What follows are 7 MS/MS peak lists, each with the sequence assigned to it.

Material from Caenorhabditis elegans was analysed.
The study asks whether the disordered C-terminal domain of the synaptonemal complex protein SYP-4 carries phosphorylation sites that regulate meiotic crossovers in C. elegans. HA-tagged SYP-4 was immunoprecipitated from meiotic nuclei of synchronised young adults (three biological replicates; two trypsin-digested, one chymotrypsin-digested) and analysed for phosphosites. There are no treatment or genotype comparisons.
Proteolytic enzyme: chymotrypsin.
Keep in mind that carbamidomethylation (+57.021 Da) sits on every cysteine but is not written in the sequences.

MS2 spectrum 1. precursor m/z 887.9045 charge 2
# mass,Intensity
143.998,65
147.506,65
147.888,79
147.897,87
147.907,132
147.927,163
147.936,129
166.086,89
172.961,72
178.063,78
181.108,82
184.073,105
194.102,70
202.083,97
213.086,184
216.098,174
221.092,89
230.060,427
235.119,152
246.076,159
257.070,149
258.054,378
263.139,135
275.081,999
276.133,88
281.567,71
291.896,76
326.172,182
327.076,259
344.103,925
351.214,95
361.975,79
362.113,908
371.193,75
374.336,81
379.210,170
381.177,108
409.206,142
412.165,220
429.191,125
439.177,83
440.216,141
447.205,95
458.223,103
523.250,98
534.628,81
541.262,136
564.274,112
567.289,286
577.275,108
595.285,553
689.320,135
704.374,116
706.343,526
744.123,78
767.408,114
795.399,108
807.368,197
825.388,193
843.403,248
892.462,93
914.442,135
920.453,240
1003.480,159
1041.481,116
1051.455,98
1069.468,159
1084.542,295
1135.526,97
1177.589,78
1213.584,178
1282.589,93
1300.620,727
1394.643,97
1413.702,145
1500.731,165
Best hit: CNSISEGLAHPDLTNF - very high, 99%
Modified residues: only the fixed ones
Share of listed intensity explained: 57%
Bond coverage: 10 of 15
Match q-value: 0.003
Organism: Caenorhabditis elegans
Order not shown by the fragments: C1-N2, G7-L8, P11-L13, T14-N15
Assignments: {"166.086": "y_1+", "184.073": "int(NS-H2O)", "202.083": "int(NS)", "213.086": "int(PD)", "216.098": "int(TN)", "235.119": "int(HP)", "257.070": "b_2-H2O+", "258.054": "b_2-NH3+", "275.081": "b_2+", "326.172": "int(PDL)", "344.103": "b_3-H2O+", "362.113": "b_3+", "371.193": "int(EGLA)", "379.210": "int(GLAH)", "381.177": "y_3+", "541.262": "int(PDLTN)", "689.320": "y_6-NH3+", "706.343": "y_6+", "825.388": "y_7-H2O+", "843.403": "y_7+", "914.442": "y_8+", "1041.481": "a_10+", "1051.455": "b_10-H2O+", "1069.468": "b_10+", "1084.542": "y_10+", "1213.584": "y_11+", "1300.620": "y_12+", "1394.643": "b_13+", "1413.702": "y_13+", "1500.731": "y_14+"}

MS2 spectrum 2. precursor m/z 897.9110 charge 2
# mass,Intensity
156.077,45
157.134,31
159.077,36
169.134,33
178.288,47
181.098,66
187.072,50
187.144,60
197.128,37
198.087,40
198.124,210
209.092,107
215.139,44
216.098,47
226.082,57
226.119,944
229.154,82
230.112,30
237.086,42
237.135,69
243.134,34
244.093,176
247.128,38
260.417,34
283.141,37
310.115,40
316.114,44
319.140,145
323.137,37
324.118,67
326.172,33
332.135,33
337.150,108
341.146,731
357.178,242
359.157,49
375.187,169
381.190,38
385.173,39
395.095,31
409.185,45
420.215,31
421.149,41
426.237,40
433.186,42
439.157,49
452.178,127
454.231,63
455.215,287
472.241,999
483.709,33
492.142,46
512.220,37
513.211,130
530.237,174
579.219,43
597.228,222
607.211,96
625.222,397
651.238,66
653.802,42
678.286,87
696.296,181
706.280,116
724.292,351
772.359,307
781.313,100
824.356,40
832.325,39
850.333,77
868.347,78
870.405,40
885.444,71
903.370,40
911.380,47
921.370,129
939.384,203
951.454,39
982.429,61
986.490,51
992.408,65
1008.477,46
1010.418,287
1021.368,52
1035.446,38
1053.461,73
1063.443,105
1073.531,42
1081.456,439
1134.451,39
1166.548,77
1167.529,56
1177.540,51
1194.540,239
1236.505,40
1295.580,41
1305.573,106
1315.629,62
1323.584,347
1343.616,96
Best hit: GEEGN[Deamidated]HVGSAAALEPQDL - high, 95%
Modified residues: deamidation on N5
Share of listed intensity explained: 71%
Bond coverage: 13 of 17
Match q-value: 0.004
Organism: Caenorhabditis elegans
Order not shown by the fragments: G1-E2, G4-H6, D17-L18
Assignments: {"159.077": "a_2+", "187.072": "b_2+", "198.087": "int(GSA-H2O)", "198.124": "int(PQ-CO)", "215.139": "int(LE-CO)", "216.098": "int(GSA)", "226.119": "int(PQ)", "230.112": "int(SAA)", "237.135": "int(HV)", "243.134": "int(LE)", "244.093": "int(QD)", "247.128": "y_2+", "310.115": "int(GN[Deamidated]H)", "316.114": "b_3+", "341.146": "int(PQD)", "357.178": "y_3-H2O+", "375.187": "y_3+", "381.190": "int(HVGS)", "409.185": "int(GN[Deamidated]HV)", "439.157": "int(EGN[Deamidated]H)", "454.231": "y_4-H2O+", "455.215": "y_4-NH3+", "472.241": "y_4+", "597.228": "a_6+", "607.211": "b_6-H2O+", "625.222": "b_6+", "696.296": "a_7+", "706.280": "b_7-H2O+", "724.292": "b_7+", "781.313": "b_8+", "850.333": "b_9-H2O+", "868.347": "b_9+", "921.370": "b_10-H2O+", "939.384": "b_10+", "982.429": "a_11+", "992.408": "b_11-H2O+", "1010.418": "b_11+", "1053.461": "a_12+", "1063.443": "b_12-H2O+", "1081.456": "b_12+", "1166.548": "a_13+", "1194.540": "b_13+", "1295.580": "a_14+", "1305.573": "b_14-H2O+", "1323.584": "b_14+"}

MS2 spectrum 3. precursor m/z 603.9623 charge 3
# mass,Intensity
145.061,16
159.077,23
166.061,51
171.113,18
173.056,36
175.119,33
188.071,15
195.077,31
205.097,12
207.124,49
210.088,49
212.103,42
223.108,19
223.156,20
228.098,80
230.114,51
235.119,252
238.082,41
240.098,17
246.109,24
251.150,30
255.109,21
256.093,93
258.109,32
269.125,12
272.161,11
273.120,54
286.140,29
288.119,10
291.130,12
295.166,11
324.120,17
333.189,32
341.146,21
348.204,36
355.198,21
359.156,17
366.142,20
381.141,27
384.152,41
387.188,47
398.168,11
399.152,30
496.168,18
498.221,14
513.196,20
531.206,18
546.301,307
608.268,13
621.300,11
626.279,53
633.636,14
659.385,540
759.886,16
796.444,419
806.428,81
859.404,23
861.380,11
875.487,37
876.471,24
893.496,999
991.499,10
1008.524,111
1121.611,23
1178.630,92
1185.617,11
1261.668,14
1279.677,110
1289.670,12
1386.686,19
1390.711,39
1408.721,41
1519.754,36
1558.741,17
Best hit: DGTQETGLDPHLVNGTR - very high, 99%
Modified residues: none
Share of listed intensity explained: 84%
Bond coverage: 12 of 16
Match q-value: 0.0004
Organism: Caenorhabditis elegans
Order not shown by the fragments: D1-G2, T3-Q4, V13-N14, G15-T16
Assignments: {"145.061": "a_2+", "159.077": "int(GT)", "171.113": "int(GL)", "173.056": "b_2+", "175.119": "y_1+", "207.124": "int(PH-CO)", "212.103": "int(TQ-H2O)", "223.156": "int(HL-CO)", "230.114": "int(TQ)", "235.119": "int(PH)", "240.098": "int(QE-H2O)", "246.109": "a_3+", "251.150": "int(HL)", "255.109": "int(NGT-H2O)", "256.093": "b_3-H2O+", "258.109": "int(QE)", "272.161": "int(TGL)", "273.120": "int(NGT)", "286.140": "int(GLD)", "288.119": "int(ETG)", "333.189": "y_3+", "341.146": "int(TQE-H2O)", "348.204": "int(PHL)", "359.156": "int(TQE)", "384.152": "b_4-H2O+", "387.188": "int(TGLD)", "513.196": "b_5-H2O+", "531.206": "b_5+", "546.301": "y_5+", "659.385": "y_6+", "759.886": "y_14-H2O++", "796.444": "y_7+", "875.487": "y_8-H2O+", "876.471": "y_8-NH3+", "893.496": "y_8+", "991.499": "y_9-NH3+", "1008.524": "y_9+", "1121.611": "y_10+", "1178.630": "y_11+", "1261.668": "y_12-H2O+", "1279.677": "y_12+", "1390.711": "y_13-H2O+", "1408.721": "y_13+", "1519.754": "y_14-NH3+"}

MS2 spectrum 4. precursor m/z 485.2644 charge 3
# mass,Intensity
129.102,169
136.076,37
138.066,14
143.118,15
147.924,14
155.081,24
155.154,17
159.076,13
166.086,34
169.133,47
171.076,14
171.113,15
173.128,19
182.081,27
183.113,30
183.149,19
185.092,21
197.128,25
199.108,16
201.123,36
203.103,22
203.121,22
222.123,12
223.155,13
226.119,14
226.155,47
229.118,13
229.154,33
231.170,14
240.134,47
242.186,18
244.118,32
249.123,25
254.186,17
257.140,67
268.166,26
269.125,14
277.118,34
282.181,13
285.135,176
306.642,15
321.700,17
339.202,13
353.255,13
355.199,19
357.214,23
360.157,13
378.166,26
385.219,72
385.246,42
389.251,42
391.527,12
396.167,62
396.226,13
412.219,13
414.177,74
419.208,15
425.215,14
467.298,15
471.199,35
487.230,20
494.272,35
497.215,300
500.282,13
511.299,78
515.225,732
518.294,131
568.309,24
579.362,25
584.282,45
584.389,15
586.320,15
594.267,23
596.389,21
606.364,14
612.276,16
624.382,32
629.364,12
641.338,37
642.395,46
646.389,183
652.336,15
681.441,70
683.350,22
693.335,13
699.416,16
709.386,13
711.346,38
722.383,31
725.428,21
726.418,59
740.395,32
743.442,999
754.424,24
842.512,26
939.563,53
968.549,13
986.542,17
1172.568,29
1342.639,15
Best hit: HFETPVPKERLT - very high, 99%
Modified residues: none
Share of listed intensity explained: 69%
Bond coverage: 8 of 11
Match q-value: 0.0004
Organism: Caenorhabditis elegans
Order not shown by the fragments: H1-F2, R10-T12
Assignments: {"169.133": "int(PV-CO)", "171.113": "int(TP-CO)", "197.128": "int(PV)", "199.108": "int(TP)", "226.155": "int(PK)", "249.123": "int(FE-CO)", "257.140": "a_2+", "277.118": "int(FE)", "285.135": "b_2+", "306.642": "b_5++", "355.199": "int(PKE)", "360.157": "int(FET-H2O)", "378.166": "int(FET)", "389.251": "y_3+", "396.167": "b_3-H2O+", "414.177": "b_3+", "487.230": "a_4+", "497.215": "b_4-H2O+", "500.282": "y_4-H2O+", "511.299": "int(PKER)", "515.225": "b_4+", "518.294": "y_4+", "584.282": "a_5+", "594.267": "b_5-H2O+", "612.276": "b_5+", "624.382": "int(PKERL)", "629.364": "y_5-NH3+", "646.389": "y_5+", "683.350": "a_6+", "693.335": "b_6-H2O+", "711.346": "b_6+", "725.428": "y_6-H2O+", "726.418": "y_6-NH3+", "743.442": "y_6+", "842.512": "y_7+", "939.563": "y_8+"}

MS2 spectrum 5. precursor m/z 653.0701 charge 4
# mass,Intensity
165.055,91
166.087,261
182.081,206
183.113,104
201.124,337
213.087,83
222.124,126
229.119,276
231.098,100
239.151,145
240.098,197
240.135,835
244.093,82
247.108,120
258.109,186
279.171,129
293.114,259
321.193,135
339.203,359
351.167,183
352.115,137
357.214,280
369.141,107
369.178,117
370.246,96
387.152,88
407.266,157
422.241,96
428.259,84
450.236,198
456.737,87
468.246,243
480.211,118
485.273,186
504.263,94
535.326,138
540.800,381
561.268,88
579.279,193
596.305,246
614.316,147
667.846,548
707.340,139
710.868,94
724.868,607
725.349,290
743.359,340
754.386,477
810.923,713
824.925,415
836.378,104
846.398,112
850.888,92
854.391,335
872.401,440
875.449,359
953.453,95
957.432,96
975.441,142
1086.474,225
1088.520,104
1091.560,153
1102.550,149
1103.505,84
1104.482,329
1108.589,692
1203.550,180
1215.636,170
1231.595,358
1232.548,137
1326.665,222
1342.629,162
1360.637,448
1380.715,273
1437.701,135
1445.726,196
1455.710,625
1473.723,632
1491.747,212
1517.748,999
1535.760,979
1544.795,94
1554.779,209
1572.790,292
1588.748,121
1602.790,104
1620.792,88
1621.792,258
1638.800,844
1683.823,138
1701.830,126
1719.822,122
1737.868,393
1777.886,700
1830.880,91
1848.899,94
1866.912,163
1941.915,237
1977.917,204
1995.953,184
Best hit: EKVEQEEVEETERSEKDQKLF - very high, 99%
Modified residues: none
Share of listed intensity explained: 29%
Bond coverage: 10 of 20
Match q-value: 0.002
Organism: Caenorhabditis elegans
Order not shown by the fragments: E1-V3, E4-Q5, T11-D17
Assignments: {"166.087": "y_1+", "240.135": "b_2-H2O+", "279.171": "y_2+", "339.203": "b_3-H2O+", "357.214": "b_3+", "369.141": "int(EQE-H2O)", "370.246": "int(QKL)", "387.152": "int(EQE)", "407.266": "y_3+", "468.246": "b_4-H2O+", "485.273": "int(KVEQ)", "535.326": "y_4+", "596.305": "b_5-H2O+", "614.316": "b_5+", "725.349": "b_6-H2O+", "743.359": "b_6+", "854.391": "b_7-H2O+", "872.401": "b_7+", "953.453": "b_8-H2O+", "1380.715": "y_11+", "1491.747": "y_12-H2O+", "1620.792": "y_13-H2O+", "1638.800": "y_13+", "1737.868": "y_14+", "1848.899": "y_15-H2O+", "1866.912": "y_15+", "1941.915": "b_16-H2O+", "1995.953": "y_16+"}

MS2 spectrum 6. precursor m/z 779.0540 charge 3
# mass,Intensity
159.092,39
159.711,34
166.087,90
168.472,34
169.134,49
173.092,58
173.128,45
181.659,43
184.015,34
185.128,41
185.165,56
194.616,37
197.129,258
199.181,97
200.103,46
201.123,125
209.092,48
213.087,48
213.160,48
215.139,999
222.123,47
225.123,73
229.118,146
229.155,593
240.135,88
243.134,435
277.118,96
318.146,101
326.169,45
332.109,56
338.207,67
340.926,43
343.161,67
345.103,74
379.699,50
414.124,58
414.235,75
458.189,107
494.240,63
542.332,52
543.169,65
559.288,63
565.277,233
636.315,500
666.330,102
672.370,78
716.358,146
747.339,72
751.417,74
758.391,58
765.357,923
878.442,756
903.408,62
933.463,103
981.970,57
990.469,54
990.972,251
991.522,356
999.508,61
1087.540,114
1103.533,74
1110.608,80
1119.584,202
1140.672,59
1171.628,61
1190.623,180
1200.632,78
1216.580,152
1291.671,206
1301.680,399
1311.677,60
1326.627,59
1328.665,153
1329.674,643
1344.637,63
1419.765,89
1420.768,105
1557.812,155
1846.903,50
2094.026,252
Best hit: EILDNDSEKTAQIIEAARTSM - very high, 99%
Modified residues: none
Share of listed intensity explained: 55%
Bond coverage: 13 of 20
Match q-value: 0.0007
Organism: Caenorhabditis elegans
Order not shown by the fragments: E1-I2, D4-E8, T19-M21
Assignments: {"173.092": "int(TA)", "200.103": "int(AQ)", "201.123": "int(LD-CO)", "215.139": "a_2+", "225.123": "b_2-H2O+", "229.118": "int(LD)", "243.134": "b_2+", "332.109": "int(DSE)", "338.207": "b_3-H2O+", "343.161": "int(LDN)", "345.103": "int(DND)", "414.235": "int(TAQI)", "458.189": "int(LDND)", "494.240": "y_4+", "565.277": "y_5+", "636.315": "y_6+", "747.339": "y_7-H2O+", "765.357": "y_7+", "878.442": "y_8+", "990.469": "y_18++", "991.522": "y_9+", "999.508": "b_18++", "1119.584": "y_10+", "1190.623": "y_11+", "1216.580": "b_11+", "1291.671": "y_12+", "1326.627": "b_12-H2O+", "1344.637": "b_12+", "1419.765": "y_13+", "1420.768": "y_13+ isotope", "1846.903": "y_17-H2O+"}

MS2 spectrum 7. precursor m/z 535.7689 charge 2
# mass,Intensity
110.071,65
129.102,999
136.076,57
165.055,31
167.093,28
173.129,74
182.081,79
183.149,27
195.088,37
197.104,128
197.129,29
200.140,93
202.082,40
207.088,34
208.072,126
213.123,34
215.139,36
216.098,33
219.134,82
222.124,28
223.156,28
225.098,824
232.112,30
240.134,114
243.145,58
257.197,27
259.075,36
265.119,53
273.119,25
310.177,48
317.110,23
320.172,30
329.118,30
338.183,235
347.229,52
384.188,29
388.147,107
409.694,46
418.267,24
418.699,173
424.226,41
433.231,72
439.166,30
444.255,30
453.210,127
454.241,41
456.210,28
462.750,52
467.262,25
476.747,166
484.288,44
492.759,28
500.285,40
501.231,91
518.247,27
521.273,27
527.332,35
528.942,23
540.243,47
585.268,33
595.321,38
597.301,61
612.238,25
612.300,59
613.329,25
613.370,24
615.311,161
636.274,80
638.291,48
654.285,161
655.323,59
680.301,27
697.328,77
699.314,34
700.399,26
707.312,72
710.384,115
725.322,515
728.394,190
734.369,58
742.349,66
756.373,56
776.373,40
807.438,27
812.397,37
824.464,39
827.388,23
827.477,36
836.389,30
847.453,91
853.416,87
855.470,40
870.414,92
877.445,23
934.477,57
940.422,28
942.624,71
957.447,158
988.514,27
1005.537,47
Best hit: KEINKQM[Oxidation]Y as its M+1 isotope - high, 85%
Modified residues: oxidation on M7
Share of listed intensity explained: 8%
Bond coverage: 6 of 7
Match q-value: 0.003
Organism: Caenorhabditis elegans
Order not shown by the fragments: K1-E2
Assignments: {"136.076": "Y immonium", "182.081": "y_1+", "240.134": "b_2-H2O+", "265.119": "y_2-CH4SO+", "329.118": "y_2+", "439.166": "y_3-H2O+", "467.262": "b_4-H2O+", "521.273": "y_4-CH4SO+", "585.268": "y_4+", "613.370": "b_5+", "699.314": "y_5+", "812.397": "y_6+", "824.464": "b_7-CH4SO+", "877.445": "y_7-CH4SO+"}